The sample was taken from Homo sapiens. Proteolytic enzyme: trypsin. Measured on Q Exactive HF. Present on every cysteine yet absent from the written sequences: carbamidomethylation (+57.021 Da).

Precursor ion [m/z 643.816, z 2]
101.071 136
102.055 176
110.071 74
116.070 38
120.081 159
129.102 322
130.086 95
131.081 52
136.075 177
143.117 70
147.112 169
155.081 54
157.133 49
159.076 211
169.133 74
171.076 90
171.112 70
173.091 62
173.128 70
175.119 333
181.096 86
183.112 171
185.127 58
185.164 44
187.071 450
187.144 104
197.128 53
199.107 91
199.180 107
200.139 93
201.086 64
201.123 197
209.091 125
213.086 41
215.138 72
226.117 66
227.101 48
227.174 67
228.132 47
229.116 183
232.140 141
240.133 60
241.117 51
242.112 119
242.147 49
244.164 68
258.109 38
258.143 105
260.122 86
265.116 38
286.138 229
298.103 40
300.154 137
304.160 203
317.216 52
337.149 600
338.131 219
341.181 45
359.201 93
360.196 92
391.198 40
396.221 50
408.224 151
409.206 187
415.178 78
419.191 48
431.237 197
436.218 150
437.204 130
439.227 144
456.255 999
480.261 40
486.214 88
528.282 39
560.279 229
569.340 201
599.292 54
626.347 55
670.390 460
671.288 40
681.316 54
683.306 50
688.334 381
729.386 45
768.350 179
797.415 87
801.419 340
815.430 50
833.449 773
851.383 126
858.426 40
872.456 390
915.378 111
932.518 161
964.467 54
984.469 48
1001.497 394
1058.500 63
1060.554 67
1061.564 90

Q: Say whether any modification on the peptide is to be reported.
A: Modified: yes (deamidation on Q4).

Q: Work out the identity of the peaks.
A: y1 = 175.119, y2 = 232.140, y3 = 360.196, y4 = 431.237, y5 = 560.279, y6 = 688.334, y7 = 801.419, y8 = 872.456, y9 = 1001.497, b2 = 187.071, b3 = 286.138, b4 = 415.178, b5 = 486.214, y9-NH3 = 984.469, a2 = 159.076, a3 = 258.143, int AVQ[+0.9840] = 300.154, imm(Q) = 101.071, imm(E) = 102.055

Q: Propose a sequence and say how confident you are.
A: {"DAVQ[+0.9840]ALQEAQGR": "90%"}

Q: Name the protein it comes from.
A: C-type lectin domain family 11 member A (CLEC11A, Q9Y240), residues 155 to 166.